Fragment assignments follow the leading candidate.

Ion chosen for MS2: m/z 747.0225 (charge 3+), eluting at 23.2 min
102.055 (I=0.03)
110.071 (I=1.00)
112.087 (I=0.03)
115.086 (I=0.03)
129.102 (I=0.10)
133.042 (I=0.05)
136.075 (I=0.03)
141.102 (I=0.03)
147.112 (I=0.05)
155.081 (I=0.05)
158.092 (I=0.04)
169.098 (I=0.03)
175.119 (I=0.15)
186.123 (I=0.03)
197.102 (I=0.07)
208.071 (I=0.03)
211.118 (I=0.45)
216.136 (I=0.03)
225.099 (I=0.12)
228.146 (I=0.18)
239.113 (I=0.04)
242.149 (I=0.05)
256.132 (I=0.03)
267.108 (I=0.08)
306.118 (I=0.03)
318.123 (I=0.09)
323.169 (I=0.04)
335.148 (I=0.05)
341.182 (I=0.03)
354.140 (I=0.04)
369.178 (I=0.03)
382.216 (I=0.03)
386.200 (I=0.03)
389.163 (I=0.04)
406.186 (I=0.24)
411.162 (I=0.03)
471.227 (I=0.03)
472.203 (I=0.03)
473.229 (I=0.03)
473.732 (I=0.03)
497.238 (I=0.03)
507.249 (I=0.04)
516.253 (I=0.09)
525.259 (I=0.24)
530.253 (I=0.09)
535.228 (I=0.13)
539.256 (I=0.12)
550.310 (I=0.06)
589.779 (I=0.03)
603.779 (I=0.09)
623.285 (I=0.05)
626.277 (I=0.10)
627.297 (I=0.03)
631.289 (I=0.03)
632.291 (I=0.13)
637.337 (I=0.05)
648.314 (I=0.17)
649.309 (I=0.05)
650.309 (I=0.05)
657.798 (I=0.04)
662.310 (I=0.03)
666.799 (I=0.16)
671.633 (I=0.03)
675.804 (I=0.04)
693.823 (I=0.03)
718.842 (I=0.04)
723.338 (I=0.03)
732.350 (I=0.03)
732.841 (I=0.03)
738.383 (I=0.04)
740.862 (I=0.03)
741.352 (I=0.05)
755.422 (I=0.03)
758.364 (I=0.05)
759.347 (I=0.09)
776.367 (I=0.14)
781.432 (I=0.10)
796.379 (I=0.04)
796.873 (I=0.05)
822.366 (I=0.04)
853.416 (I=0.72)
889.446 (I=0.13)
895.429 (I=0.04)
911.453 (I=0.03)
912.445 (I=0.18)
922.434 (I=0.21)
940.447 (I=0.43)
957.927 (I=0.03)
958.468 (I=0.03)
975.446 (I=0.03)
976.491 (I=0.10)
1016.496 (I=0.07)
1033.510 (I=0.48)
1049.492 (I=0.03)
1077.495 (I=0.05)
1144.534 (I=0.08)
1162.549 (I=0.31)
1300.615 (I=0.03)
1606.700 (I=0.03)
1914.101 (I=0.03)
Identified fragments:
y1	175.119
y2	335.148
y3	406.186
y4	535.228
y5	648.314
y6	776.367
y7	889.446
y8	976.491
y9	1033.510
y10	1162.549
y11++	650.309
y12++	693.823
y18++	957.927
b2	228.146
b4	382.216
b6	550.310
b7	637.337
b8	738.383
b9	853.416
b10	940.447
b11	1077.495
b11++	539.256
b12++	603.779
b13++	632.291
b14++	675.804
b15++	732.350
b16++	796.379
y1-NH3	158.092
y2-NH3	318.123
y3-NH3	389.163
y5-NH3	631.289
y6-H2O	758.364
y6-NH3	759.347
y8-H2O	958.468
y9-NH3	1016.496
y10-H2O	1144.534
b2-NH3	211.118
b10-H2O	922.434
b11-H2O++	530.253
b13-H2O++	623.285
b14-H2O++	666.799
b15-H2O++	723.338
a10	912.445
precursor-NH3+++	741.352
int PA-CO	141.102
int PG	155.081
int PA	169.098
int SH-CO	197.102
int SH	225.099
int HE-CO	239.113
int LQ	242.149
int HE	267.108
int PGPA	323.169
int SHE	354.140
int GSLQ	386.200
int SHEG	411.162
int PASTD	472.203
E immonium	102.055
H immonium	110.071
R-NH3 immonium	112.087
C(cam) immonium	133.042
Possible sequences:
* ARPGPASTDSHEGSLQLEAC[Carbamidomethyl]R (prob. 99%)
Mods: carbamidomethylation on C20
Chemical formula: C90H147N31O34S
Calculated monoisotopic mass: 2238.0447 Da
Residues whose order the peaks leave open: A1-R2, P5-A6

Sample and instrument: Conditions of this sample: run type: standard. Spectra were acquired by HCD fragmentation. No biological sample was used; the peptides were synthesised.